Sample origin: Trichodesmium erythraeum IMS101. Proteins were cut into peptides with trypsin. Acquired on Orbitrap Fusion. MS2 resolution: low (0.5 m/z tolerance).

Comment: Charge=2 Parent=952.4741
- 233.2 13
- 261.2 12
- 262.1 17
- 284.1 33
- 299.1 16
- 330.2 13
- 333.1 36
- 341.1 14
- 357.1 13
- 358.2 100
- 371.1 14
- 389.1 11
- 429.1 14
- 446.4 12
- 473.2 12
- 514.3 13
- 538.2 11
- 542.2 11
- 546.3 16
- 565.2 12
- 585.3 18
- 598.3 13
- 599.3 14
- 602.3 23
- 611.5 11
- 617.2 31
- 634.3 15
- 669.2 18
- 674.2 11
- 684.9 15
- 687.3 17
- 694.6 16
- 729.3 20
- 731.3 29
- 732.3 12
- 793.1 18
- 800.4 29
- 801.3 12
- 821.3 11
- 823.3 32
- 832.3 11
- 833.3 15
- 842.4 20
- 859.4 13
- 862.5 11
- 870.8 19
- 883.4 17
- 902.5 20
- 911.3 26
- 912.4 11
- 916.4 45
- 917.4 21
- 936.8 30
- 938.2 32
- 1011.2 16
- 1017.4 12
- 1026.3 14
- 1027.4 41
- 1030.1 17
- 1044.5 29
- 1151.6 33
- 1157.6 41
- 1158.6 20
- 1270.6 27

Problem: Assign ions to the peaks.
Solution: 261.2 [y2], 284.1 [b3-H2O], 341.1 [y3-NH3], 358.2 [y3], 473.2 [y4], 546.3 [b5-NH3], 602.3 [y5], 617.2 [b6-NH3], 634.3 [b6], 729.3 [b7-H2O], 731.3 [y6], 732.3 [y6 isotope], 842.4 [b8-H2O], 859.4 [y7], 916.4 [y8], 917.4 [y8 isotope], 1027.4 [y9-NH3 or b10-H2O], 1044.5 [y9], 1157.6 [y10], 1158.6 [y10 isotope], 1270.6 [y11]

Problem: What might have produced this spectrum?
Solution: TSIFNALIQGQEEDPNK
How sure: 0.99
Alternative assignments: none

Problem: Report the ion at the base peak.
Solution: That peak, m/z 358.2, is y3: the last 3 residues (PNK), charge 1+.

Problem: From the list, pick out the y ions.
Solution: y2, y3, y4, y5, y6, y7, y8, y9, y10 and y11.

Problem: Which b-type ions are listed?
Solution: b6.

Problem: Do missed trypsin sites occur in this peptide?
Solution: No missed sites.